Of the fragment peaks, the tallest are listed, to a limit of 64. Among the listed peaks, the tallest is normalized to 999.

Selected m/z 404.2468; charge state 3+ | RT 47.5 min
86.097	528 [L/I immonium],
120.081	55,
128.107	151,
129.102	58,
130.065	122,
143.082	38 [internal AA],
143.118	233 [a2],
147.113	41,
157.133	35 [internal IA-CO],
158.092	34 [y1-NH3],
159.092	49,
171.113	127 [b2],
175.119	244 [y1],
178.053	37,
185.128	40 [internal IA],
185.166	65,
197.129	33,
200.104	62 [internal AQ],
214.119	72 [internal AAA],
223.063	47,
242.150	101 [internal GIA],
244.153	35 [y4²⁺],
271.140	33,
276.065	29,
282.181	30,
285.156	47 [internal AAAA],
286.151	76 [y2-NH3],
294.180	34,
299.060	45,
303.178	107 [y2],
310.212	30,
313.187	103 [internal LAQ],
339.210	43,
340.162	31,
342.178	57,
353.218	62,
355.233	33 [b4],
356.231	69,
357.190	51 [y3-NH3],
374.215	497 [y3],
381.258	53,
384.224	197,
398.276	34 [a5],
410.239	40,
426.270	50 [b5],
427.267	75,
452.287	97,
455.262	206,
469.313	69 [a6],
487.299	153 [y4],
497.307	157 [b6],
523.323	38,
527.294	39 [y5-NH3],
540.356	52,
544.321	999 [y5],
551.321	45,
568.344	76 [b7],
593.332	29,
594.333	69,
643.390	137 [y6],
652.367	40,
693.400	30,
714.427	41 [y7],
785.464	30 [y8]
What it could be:
1. LGIAAAAVGLAQR: 0.99
PTMs: none
Molecular formula: C53H95N17O15
Monoisotopic mass: 1209.7194 Da
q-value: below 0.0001
Source protein: Butyryl-CoA dehydrogenase (acd, Q0RM16)
Organism: Frankia alni
Measured neutral mass: 1209.719 Da

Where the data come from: The sample was sourced from Frankia alni ACN14a. Conditions of this sample: strain: ACN14a. Enzymatic digestion was performed using trypsin. The mass spectrometer used for acquisition was Q Exactive.